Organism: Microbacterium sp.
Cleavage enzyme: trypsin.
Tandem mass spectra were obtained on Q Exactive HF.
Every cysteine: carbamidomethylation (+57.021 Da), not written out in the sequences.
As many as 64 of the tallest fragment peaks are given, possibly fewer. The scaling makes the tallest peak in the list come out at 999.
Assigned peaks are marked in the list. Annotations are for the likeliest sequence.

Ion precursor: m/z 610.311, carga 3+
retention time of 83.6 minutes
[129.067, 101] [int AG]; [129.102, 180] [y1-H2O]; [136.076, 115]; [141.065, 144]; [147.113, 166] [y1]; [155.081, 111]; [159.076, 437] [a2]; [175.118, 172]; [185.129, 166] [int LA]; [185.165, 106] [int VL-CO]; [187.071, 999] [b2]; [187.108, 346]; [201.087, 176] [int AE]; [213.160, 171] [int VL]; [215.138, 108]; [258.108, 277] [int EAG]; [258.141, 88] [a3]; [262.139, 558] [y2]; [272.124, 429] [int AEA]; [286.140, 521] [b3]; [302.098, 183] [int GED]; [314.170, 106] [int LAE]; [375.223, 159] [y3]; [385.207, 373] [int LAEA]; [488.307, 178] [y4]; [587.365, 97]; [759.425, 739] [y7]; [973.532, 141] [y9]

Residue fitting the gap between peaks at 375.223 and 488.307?
Gap 113.084: leucine or isoleucine (L/I), residue mass 113.084.

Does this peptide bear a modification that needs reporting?
No reportable modification.

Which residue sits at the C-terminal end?
Residue: lysine (K).

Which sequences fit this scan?
GEVLAEAGEDVGDVLIDK, probability 0.99